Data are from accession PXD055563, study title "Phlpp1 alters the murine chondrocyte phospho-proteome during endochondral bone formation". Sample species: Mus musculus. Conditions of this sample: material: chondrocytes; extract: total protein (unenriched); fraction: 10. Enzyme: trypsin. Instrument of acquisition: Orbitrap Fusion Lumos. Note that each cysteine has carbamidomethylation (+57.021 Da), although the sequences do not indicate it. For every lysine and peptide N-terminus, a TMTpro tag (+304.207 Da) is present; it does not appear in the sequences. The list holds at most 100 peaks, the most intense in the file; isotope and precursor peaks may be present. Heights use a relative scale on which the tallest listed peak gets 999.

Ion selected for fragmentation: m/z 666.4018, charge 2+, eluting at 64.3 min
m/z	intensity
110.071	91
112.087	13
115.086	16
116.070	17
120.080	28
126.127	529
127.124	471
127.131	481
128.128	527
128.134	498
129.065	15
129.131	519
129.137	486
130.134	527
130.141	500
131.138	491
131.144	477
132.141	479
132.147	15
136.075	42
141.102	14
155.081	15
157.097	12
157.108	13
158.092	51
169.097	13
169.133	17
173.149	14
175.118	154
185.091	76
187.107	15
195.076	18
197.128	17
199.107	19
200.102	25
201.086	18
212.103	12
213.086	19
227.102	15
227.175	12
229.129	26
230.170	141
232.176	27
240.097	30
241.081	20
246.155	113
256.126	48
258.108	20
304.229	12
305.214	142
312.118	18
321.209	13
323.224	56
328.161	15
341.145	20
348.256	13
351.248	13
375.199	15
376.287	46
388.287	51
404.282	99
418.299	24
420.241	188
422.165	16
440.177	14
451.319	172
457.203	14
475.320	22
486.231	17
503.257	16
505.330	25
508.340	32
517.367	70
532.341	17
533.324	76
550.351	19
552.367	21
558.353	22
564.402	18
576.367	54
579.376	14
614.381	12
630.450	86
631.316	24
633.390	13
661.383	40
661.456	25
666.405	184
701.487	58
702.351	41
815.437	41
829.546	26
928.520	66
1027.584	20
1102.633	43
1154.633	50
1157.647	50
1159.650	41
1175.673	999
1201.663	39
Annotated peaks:
| m/z | ion |
|---|---|
| 112.087 | R-NH3 immonium |
| 126.127 | reporter |
| 127.124 | reporter |
| 127.131 | reporter |
| 128.128 | reporter |
| 128.134 | reporter |
| 129.131 | reporter |
| 129.137 | reporter |
| 130.134 | reporter |
| 130.141 | reporter |
| 131.138 | reporter |
| 131.144 | reporter |
| 132.141 | reporter |
| 132.147 | reporter |
| 157.108 | y_1-H2O |
| 158.092 | y_1-NH3 |
| 175.118 | y_1 |
| 229.129 | y_2-NH3 |
| 246.155 | y_2 |
| 305.214 | tag ion |
| 328.161 | AQQ internal |
| 375.199 | y_3 |
| 376.287 | a_1 |
| 404.282 | b_1 |
| 457.203 | AQQE internal |
| 486.231 | y_4-NH3 |
| 503.257 | y_4 |
| 517.367 | b_2 |
| 630.450 | b_3 |
| 631.316 | y_5 |
| 666.405 | precursor^2 |
| 701.487 | b_4 |
| 702.351 | y_6 |
| 815.437 | y_7 |
| 829.546 | b_5 |
| 928.520 | y_8 |
Interpretation: VLLAQQEAR
Certainty: high, 99%
Alternatives: -
Explained intensity: 70% | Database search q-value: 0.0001 | Protein: Leukocyte receptor cluster member 1 homolog (Leng1, Q9DB98) | Organism: Mus musculus | Residues the ladder does not order: none